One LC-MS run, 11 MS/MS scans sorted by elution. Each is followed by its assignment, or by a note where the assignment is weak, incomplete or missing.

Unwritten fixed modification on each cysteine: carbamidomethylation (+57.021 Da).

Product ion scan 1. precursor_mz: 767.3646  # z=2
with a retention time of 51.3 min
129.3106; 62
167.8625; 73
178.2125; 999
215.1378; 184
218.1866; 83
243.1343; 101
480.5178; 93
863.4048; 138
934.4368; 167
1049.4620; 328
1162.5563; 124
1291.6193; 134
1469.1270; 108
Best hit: LEELDADK(gg)AEMR
ID confidence: 90%
Modifications: a diglycine remnant of ubiquitin on K8
Precursor error: +0.4 ppm
Intensity explained: 45%
Taxon: Homo sapiens
Peak annotations:
863.40,y6
934.44,y7
1049.46,y8
1162.56,y9
1291.62,y10
243.13,b2
215.14,a2

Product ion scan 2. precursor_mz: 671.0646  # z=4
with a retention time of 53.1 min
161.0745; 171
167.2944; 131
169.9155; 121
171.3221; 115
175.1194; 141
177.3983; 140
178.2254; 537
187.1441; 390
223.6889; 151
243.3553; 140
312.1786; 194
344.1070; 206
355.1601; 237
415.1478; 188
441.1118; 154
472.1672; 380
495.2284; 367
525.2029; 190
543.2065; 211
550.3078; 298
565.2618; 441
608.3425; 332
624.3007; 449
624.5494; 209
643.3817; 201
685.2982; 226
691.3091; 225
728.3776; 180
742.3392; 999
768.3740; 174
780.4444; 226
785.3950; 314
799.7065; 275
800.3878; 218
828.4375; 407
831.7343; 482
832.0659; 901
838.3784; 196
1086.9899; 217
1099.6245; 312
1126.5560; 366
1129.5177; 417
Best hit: GMPPQSVVCK(gg)PQEPGHFYSEHR
ID confidence: 90%
Modifications: a diglycine remnant of ubiquitin on K10
Precursor error: +0.7 ppm
Intensity explained: 44%
Taxon: Homo sapiens
Peak annotations:
175.12,y1
312.18,y2
691.31,y5
838.38,y6
1129.52,y9
565.26,y9^2
742.34,y12^2
495.23,y12^3
831.73,y20^3
685.30,y11-NH3^2
161.07,a2
355.16,internal-PQE
608.34,internal-PPQSVV
832.07,y20^3 iso1

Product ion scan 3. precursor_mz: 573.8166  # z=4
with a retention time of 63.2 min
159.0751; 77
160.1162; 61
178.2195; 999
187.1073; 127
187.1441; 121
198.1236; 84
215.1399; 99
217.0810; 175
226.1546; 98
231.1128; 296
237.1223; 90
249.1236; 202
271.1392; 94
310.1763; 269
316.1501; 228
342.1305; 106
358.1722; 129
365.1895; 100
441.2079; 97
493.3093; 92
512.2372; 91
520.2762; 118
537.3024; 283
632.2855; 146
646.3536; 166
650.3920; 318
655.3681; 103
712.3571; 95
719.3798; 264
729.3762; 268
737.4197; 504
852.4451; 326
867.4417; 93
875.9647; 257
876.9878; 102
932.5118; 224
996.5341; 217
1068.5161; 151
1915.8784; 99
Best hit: ITDVLAK(gg)SEPKPGLPEDLQK
ID confidence: 85%
Other possibilities: anything else (15%)
Modifications: a diglycine remnant of ubiquitin on K7
Precursor error: +0.0 ppm
Intensity explained: 28%
Taxon: Homo sapiens
Peak annotations:
729.38,y6
365.19,y6^2
996.53,y9
719.38,y13^2
875.96,y15^2
932.51,y16^2
215.14,b2
712.36,y6-NH3
187.14,a2
316.15,internal-TDV
342.13,internal-PED
493.31,internal-PKPGL

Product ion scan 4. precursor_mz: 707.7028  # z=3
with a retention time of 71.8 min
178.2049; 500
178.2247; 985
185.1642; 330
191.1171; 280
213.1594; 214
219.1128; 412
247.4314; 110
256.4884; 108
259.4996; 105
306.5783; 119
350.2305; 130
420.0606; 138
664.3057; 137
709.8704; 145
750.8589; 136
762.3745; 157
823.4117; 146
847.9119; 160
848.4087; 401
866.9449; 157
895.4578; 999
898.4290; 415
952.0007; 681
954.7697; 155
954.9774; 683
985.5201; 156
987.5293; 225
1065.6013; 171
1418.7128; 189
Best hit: FAIGSQVSEHSIIK(gg)DFTK
ID confidence: 45%
Other possibilities: FAIGSQVSEHSIIKDFTK(gg) (45%)
Same sequence; the site is what is uncertain.
Taxon: Homo sapiens
Peak annotations (best match):
1065.60,y8
1418.71,y11
709.87,y11^2
866.94,y14^2
895.46,y15^2
952.00,y16^2
987.53,y17^2
219.11,b2
191.12,a2

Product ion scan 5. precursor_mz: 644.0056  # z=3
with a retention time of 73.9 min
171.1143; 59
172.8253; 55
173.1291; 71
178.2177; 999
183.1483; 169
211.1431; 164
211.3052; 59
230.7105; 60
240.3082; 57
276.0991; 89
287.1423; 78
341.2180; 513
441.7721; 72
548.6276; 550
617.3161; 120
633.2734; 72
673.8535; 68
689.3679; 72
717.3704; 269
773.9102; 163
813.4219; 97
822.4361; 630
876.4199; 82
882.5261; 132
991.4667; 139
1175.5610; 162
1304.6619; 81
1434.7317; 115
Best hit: (ac)-MLPLSIK(gg)DDEYKPPK
ID confidence: 95%
Modifications: acetylation on the N-terminus and a diglycine remnant of ubiquitin on K7
Precursor error: +1.7 ppm
Intensity explained: 58%
Taxon: Homo sapiens
Peak annotations:
341.22,y3
171.11,y3^2
991.47,y8
617.32,y9^2
673.85,y10^2
717.37,y11^2
773.91,y12^2
822.44,y13^2
548.63,y13^3
287.14,b2
813.42,y13-H2O^2
183.15,internal-LP-CO
211.14,internal-LP

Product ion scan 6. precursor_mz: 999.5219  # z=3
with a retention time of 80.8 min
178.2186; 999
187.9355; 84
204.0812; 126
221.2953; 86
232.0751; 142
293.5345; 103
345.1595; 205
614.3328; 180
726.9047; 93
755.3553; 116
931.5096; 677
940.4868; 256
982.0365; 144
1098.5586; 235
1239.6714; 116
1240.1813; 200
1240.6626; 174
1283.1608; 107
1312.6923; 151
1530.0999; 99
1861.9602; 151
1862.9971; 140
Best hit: CALSSPSLAFTPPIK(gg)TLGTPTQPGSTPR
ID confidence: 90%
Modifications: a diglycine remnant of ubiquitin on K15
Precursor error: +0.1 ppm
Intensity explained: 57%
Taxon: Homo sapiens
Peak annotations:
614.33,y6
940.49,y9
1098.56,y11
1312.69,y13
931.51,y17^2
982.04,y18^2
1239.67,y23^2
232.08,b2
345.16,b3
1240.66,b23^2
204.08,a2
1240.18,y23^2 iso1

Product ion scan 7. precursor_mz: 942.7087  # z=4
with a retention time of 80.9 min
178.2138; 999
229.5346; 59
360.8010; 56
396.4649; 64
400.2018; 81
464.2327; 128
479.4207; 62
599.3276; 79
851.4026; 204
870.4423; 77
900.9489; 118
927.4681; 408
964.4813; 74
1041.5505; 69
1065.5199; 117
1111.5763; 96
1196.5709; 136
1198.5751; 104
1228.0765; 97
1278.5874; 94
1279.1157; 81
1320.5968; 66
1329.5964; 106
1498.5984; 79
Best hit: RAAAASAAEAGIATTGTEDSDDALLK(gg)MTISQQEFGR
ID confidence: 90%
Modifications: a diglycine remnant of ubiquitin on K26
Precursor error: -0.3 ppm
Intensity explained: 51%
Taxon: Homo sapiens
Peak annotations:
851.40,y7
964.48,y8
1065.52,y9
1196.57,y10
1228.08,y21^2
1278.59,y22^2
599.33,b7
400.20,b9^2
870.44,b10
927.47,b11
464.23,b11^2
1111.58,b13
1198.58,b35^3
1320.60,y23-NH3^2

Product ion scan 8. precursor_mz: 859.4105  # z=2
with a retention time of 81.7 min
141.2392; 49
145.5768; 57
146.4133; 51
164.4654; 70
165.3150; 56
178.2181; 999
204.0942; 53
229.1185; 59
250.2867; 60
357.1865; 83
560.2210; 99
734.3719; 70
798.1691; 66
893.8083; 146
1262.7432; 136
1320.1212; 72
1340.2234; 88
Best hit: LDTDDLDEIEK(gg)IAN
ID confidence: 60%
Other possibilities: anything else (40%)
Peak annotations:
204.09,y2
229.12,b2
560.22,b5

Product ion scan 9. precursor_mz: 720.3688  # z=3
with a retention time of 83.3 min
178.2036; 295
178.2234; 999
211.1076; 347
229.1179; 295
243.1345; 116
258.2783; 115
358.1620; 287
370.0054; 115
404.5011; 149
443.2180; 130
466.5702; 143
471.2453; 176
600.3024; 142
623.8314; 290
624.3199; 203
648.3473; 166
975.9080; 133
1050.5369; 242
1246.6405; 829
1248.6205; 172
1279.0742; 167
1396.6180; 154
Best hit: (ac)-SVELEEALPVTTAEGMAK(gg)K
ID confidence: 85%
Other possibilities: anything else (15%)
Modifications: acetylation on the N-terminus and a diglycine remnant of ubiquitin on K18
Precursor error: +0.8 ppm
Intensity explained: 48%
Taxon: Homo sapiens
Peak annotations:
648.35,y5
1050.54,y9
1246.64,y11
623.83,y11^2
229.12,b2
358.16,b3
471.25,b4
211.11,b2-H2O
243.13,internal-EL

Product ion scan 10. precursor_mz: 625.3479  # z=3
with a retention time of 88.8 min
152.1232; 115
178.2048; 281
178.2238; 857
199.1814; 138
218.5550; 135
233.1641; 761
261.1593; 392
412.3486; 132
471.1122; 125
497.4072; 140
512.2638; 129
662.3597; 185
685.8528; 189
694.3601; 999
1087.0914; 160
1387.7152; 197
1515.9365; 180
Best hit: FLILPDMLK(gg)NAPM(ox)LK
ID confidence: 35%
Other possibilities: FLILPDM(ox)LK(gg)NAPMLK (25%); anything else (40%)
Same sequence; the site is what is uncertain.
Peak annotations (best match):
1387.72,y11
694.36,y11^2
261.16,b2
662.36,y11-CH4SO^2
685.85,y11-NH3^2
233.16,a2

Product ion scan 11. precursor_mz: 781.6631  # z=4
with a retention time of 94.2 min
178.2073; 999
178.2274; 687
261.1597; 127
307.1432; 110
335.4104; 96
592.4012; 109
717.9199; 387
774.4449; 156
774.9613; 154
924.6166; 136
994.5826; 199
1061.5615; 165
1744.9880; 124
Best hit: FLDGNELTLADCNLLPK(gg)LHIVQVVCK
ID confidence: 60%
Other possibilities: anything else (40%)
Peak annotations:
307.14,y2
717.92,y11^2
774.44,y12^2
261.16,b2

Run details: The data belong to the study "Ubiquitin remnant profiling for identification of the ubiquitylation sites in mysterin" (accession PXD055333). organism=Homo sapiens. The sample: strain: HEK293T; material: cells; genotype: mysterin ATPase mutant (K2426A/K2775A) overexpression; extract: K-ε-GG ubiquitin remnant peptide enrichment. The proteins had been digested by trypsin. The instrument in this experiment was Orbitrap Fusion Lumos; ions were fragmented by HCD.